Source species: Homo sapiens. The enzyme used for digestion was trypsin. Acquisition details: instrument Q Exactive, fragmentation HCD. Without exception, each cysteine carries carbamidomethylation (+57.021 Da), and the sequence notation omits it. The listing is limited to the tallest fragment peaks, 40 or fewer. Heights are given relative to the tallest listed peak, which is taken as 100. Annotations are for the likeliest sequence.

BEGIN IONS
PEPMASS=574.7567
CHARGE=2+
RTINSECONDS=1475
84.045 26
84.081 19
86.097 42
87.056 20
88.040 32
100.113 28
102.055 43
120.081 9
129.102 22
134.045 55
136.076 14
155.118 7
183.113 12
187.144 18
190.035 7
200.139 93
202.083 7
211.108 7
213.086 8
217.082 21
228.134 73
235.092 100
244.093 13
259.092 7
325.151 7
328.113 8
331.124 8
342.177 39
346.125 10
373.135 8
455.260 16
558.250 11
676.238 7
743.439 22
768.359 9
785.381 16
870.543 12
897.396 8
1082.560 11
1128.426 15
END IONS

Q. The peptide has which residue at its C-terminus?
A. Aspartate, symbol D.

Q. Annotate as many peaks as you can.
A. 84.045: imm. E-H2O; 86.097: imm. L/I; 87.056: a1; 88.040: imm. D; 102.055: imm. E; 134.045: y1; 200.139: a2; 202.083: SN internal; 211.108: b2-NH3; 217.082: y2-H2O; 228.134: b2; 235.092: y2; 244.093: NE internal; 259.092: EE internal; 325.151: b3-NH3; 331.124: SNE internal; 342.177: b3; 346.125: y3-H2O; 373.135: NEE internal; 455.260: b4; 676.238: y6-H2O; 768.359: b7-NH3; 785.381: b7; 897.396: b8-NH3

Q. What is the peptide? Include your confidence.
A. NLNLSNEETD, probability 0.99

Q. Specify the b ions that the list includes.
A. b2, b3, b4 and b7.